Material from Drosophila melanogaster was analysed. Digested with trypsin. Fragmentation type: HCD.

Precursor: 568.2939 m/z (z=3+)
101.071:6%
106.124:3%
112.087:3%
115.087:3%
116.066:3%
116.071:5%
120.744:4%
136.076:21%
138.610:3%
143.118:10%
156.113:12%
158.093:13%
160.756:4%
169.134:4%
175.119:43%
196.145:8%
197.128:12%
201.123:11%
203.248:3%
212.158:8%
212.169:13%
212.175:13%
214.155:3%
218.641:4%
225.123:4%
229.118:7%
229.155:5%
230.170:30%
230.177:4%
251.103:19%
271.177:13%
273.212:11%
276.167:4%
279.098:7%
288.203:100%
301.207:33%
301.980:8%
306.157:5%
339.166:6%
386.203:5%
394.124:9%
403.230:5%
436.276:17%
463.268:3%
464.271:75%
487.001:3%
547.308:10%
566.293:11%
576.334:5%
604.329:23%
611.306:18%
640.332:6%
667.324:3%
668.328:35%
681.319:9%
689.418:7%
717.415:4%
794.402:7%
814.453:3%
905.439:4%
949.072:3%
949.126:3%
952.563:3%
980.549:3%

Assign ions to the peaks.
y1 +R 175.119, y2 +L 288.203, y3 +D 403.230, y4 +Y 566.293, y5 +D 681.319, y6 +I 794.402, b1 +[+229.1629]-A 301.207, b2 +Y 464.271, b3 +M[+15.9949] 611.306, b4 +G 668.328, y1-17 158.093, y2-17 271.177, y3-17 386.203, y7-17 905.439, b3-64 547.308, b4-64 604.329, b5-64 717.415, a1 273.212, a2 436.276, a4 640.332, internal ID-28 201.123, internal ID 229.118, internal DY-28 251.103, internal DY 279.098, internal DYD 394.124, imm Q 101.071, imm R-17 112.087, imm Y 136.076, intact tag 230.170

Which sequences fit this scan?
{"[+229.1629]-AYM[+15.9949]GLQIDYDLR": 0.99}

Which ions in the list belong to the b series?
b1, b2, b3 and b4.

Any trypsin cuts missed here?
None were missed.

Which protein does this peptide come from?
Vitellogenin-3 (Yp3, P06607), residues 376 to 387; the same sequence is also encoded elsewhere (other genes: 1).

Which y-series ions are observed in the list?
y1, y2, y3, y4, y5 and y6.